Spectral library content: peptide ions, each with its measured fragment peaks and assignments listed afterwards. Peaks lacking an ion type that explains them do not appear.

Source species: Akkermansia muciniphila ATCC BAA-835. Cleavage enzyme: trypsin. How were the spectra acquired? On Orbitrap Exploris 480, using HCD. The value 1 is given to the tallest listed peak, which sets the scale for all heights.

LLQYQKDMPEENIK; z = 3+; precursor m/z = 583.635
moz:101.071, relInt:0.236, id:immonium Q
moz:104.053, relInt:0.142, id:immonium M
moz:129.102, relInt:0.286, id:y1-18
moz:130.086, relInt:0.074, id:y1-17
moz:136.076, relInt:0.150, id:immonium Y
moz:147.112, relInt:0.131, id:y1
moz:199.180, relInt:1.000, id:a2
moz:227.175, relInt:0.296, id:b2
moz:242.151, relInt:0.148, id:int. LQ
moz:264.134, relInt:0.126, id:int. QY-28
moz:292.130, relInt:0.200, id:int. QY
moz:355.235, relInt:0.105, id:b3
moz:365.192, relInt:0.330, id:y6^2
moz:374.240, relInt:0.087, id:y3
moz:470.186, relInt:0.154, id:int. PEEN
moz:503.284, relInt:0.156, id:y4
moz:552.274, relInt:0.180, id:y9^2
moz:607.299, relInt:0.096, id:y10-18^2
moz:607.796, relInt:0.127, id:y10-18^2 M+1
moz:632.325, relInt:0.147, id:y5
moz:697.834, relInt:0.301, id:y11^2
moz:729.377, relInt:0.938, id:y6
moz:752.859, relInt:0.326, id:y12-18^2
moz:753.354, relInt:0.627, id:y12-17^2
moz:761.865, relInt:0.325, id:y12^2
moz:818.405, relInt:0.236, id:y13^2
moz:860.418, relInt:0.239, id:y7
moz:889.479, relInt:0.201, id:b7
moz:975.446, relInt:0.386, id:y8
moz:1103.540, relInt:0.268, id:y9
moz:1231.600, relInt:0.090, id:y10
Estimated probability: 99%

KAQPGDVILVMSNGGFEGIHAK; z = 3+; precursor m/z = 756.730
moz:104.053, relInt:0.278, id:immonium M
moz:110.071, relInt:0.110, id:immonium H
moz:120.081, relInt:0.139, id:immonium F
moz:129.102, relInt:0.461, id:y1-18
moz:147.113, relInt:0.134, id:y1
moz:328.197, relInt:0.164, id:b3
moz:355.208, relInt:0.257, id:y3
moz:405.230, relInt:0.196, id:b8^2
moz:461.772, relInt:0.340, id:b9^2
moz:482.263, relInt:0.110, id:int. PGDVI
moz:511.306, relInt:0.264, id:b10^2
moz:525.315, relInt:0.192, id:y5
moz:558.774, relInt:0.117, id:y11^2
moz:595.346, relInt:0.092, id:int. PGDVIL
moz:597.294, relInt:0.104, id:b6
moz:624.291, relInt:0.100, id:y12^2
moz:654.356, relInt:0.172, id:y6
moz:696.369, relInt:0.500, id:b7
moz:750.732, relInt:0.099, id:precursor-18^3
moz:801.419, relInt:0.117, id:y7
moz:809.451, relInt:0.942, id:b8
moz:858.444, relInt:0.220, id:y8
moz:915.468, relInt:0.481, id:y9
moz:922.536, relInt:1.000, id:b9
moz:1021.603, relInt:0.557, id:b10
moz:1029.512, relInt:0.404, id:y10
moz:1099.513, relInt:0.154, id:y11-17
moz:1116.542, relInt:0.649, id:y11
moz:1152.640, relInt:0.106, id:b11
moz:1230.562, relInt:0.146, id:y12-17
moz:1247.583, relInt:0.514, id:y12
moz:1346.647, relInt:0.128, id:y13
Estimated probability: 99%

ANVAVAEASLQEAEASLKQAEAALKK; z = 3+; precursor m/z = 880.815
moz:129.102, relInt:0.410, id:y1-18
moz:143.118, relInt:0.082, id:int. VA-28
moz:169.062, relInt:0.086, id:b2-17
moz:171.112, relInt:0.140, id:int. VA
moz:186.087, relInt:0.640, id:b2
moz:275.209, relInt:0.090, id:y2
moz:285.156, relInt:0.571, id:b3
moz:339.163, relInt:0.099, id:b4-17
moz:356.191, relInt:0.500, id:b4
moz:438.235, relInt:0.132, id:b5-17
moz:455.260, relInt:0.165, id:b5
moz:849.449, relInt:0.082, id:y16-17^2
moz:857.975, relInt:0.083, id:y16^2
moz:858.479, relInt:0.144, id:y16^2 M+1
moz:914.520, relInt:0.142, id:y17^2
moz:958.025, relInt:0.343, id:y18^2
moz:986.590, relInt:0.077, id:y9
moz:993.552, relInt:0.361, id:y19^2
moz:1058.065, relInt:0.379, id:y20^2
moz:1093.596, relInt:1.000, id:y21^2
moz:1143.128, relInt:0.512, id:y22^2
moz:1178.640, relInt:0.450, id:y23^2
moz:1186.702, relInt:0.081, id:y11
moz:1257.749, relInt:0.100, id:y12
Estimated probability: 99%